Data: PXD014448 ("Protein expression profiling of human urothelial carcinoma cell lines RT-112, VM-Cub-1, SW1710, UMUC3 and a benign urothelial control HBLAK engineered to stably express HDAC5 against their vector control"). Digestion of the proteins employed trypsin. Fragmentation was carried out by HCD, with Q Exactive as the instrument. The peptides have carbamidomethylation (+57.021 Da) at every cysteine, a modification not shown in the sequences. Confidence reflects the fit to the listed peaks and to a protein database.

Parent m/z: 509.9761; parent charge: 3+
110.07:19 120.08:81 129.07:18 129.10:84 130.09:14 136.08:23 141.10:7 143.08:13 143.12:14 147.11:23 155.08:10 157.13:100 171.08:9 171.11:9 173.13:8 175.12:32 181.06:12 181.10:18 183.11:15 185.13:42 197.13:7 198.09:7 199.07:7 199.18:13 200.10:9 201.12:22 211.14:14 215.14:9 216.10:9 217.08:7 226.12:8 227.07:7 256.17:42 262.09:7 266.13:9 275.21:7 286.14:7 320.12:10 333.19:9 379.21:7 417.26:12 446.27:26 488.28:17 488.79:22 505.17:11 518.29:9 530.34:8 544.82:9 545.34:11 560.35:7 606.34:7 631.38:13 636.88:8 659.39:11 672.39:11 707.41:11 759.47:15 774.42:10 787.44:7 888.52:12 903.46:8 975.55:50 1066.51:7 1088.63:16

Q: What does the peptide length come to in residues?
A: Residues: 14.

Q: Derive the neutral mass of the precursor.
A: By the relation M = (m/z − 1.00728) × 3, M is 1526.906 Da.

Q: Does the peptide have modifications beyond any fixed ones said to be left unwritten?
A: None to report.

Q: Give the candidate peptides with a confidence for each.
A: AIAALISEKLETLR (0.99)

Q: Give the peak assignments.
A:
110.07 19 n/a
120.08 81 n/a
129.07 18 n/a
129.10 84 n/a
130.09 14 n/a
136.08 23 n/a
141.10 7 n/a
143.08 13 n/a
143.12 14 n/a
147.11 23 n/a
155.08 10 n/a
157.13 100 a2
171.08 9 n/a
171.11 9 n/a
173.13 8 n/a
175.12 32 y1
181.06 12 n/a
181.10 18 n/a
183.11 15 n/a
185.13 42 b2
197.13 7 n/a
198.09 7 n/a
199.07 7 n/a
199.18 13 n/a
200.10 9 n/a
201.12 22 n/a
211.14 14 n/a
215.14 9 n/a
216.10 9 n/a
217.08 7 n/a
226.12 8 n/a
227.07 7 n/a
256.17 42 b3
262.09 7 n/a
266.13 9 n/a
275.21 7 n/a
286.14 7 n/a
320.12 10 n/a
333.19 9 n/a
379.21 7 n/a
417.26 12 n/a
446.27 26 n/a
488.28 17 y8²⁺
488.79 22 n/a
505.17 11 n/a
518.29 9 y4
530.34 8 n/a
544.82 9 y9²⁺
545.34 11 n/a
560.35 7 n/a
606.34 7 n/a
631.38 13 y5
636.88 8 y11²⁺
659.39 11 n/a
672.39 11 y12²⁺
707.41 11 n/a
759.47 15 y6
774.42 10 n/a
787.44 7 n/a
888.52 12 y7
903.46 8 n/a
975.55 50 y8
1066.51 7 n/a
1088.63 16 y9

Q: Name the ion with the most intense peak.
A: The peak at m/z 157.13 belongs to a2, i.e. the first 2 residues (AI), charge 1+, minus CO.

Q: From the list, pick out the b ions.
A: b2 and b3.